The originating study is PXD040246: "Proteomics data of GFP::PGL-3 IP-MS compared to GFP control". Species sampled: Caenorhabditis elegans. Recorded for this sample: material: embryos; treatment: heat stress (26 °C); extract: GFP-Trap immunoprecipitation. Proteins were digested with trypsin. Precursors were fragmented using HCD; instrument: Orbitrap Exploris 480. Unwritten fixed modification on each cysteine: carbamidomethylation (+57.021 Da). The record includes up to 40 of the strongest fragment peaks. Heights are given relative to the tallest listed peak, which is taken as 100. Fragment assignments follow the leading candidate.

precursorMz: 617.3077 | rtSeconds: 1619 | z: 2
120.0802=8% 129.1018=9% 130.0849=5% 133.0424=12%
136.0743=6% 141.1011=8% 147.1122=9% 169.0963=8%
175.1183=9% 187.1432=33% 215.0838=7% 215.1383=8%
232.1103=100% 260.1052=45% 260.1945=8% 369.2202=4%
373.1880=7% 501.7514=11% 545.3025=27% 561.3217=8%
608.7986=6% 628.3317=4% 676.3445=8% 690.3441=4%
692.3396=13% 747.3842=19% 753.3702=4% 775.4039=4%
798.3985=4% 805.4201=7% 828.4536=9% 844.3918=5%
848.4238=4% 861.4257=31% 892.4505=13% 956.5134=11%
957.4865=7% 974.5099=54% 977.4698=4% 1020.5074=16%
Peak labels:
| m/z | ion |
|---|---|
| 147.1122 | y1 +K |
| 260.1945 | y2 +I |
| 561.3217 | y5 +TAE |
| 747.3842 | y7 +GE |
| 861.4257 | y8 +N |
| 974.5099 | y9 +L |
| 260.1052 | b2 +CV |
| 373.1880 | b3 +L |
| 129.1018 | y1-18 |
| 130.0849 | y1-17 |
| 957.4865 | y9-17 |
| 133.0424 | a1 |
| 232.1103 | a2 |
| 608.7986 | parent-17^2 |
Plausible peptides: {"CVLNGETAEIK": "90%"}
Mods: only the fixed ones
Calculated monoisotopic mass: 1232.6071 Da
Mass error: -5.1 ppm
Backbone bonds with an ion: 6 of 10
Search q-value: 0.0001
Measured neutral mass: 1232.601 Da
Order taken from the database: C1-V2, G5-E6, T7-E9